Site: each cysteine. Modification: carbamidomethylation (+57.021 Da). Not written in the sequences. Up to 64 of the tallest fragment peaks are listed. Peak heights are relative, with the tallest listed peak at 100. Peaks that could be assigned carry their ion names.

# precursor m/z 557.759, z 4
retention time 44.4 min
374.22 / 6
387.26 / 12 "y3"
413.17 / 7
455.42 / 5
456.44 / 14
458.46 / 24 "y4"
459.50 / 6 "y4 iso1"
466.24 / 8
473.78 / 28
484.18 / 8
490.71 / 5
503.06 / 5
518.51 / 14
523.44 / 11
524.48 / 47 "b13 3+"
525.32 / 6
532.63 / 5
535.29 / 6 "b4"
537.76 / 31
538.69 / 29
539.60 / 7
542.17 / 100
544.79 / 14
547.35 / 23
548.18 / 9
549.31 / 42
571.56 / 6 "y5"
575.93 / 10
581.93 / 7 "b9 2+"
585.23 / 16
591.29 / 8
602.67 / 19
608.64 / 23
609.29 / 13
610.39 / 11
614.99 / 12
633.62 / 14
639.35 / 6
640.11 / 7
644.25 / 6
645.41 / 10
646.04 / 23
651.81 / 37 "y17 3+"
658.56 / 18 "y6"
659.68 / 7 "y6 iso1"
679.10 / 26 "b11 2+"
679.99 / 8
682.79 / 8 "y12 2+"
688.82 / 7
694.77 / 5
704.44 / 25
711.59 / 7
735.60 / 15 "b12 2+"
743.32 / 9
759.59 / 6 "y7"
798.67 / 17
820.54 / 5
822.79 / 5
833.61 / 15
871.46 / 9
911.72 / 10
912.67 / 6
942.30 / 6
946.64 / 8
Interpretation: M(ox)EEESNECHGHITSLAVLR (prob. 0.99)
Modifications: oxidation on M1; Monoisotopic mass: 2226.9998 Da; Backbone bonds with an ion: 10 of 18; Residues the ladder does not order: M1-E2, S5-E7, C8-H9, G10-H11, V17-R19

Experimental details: Biological source: Arabidopsis thaliana. Conditions of this sample: material: leaf; time: 6 weeks after germination; medium: soil, short-day; extract: Strep-Tactin XT affinity pull-down eluate. enzyme=trypsin. For these measurements the instrument was Q Exactive HF and fragmentation was done by CID. Expect fragment mass errors of up to 0.5 m/z.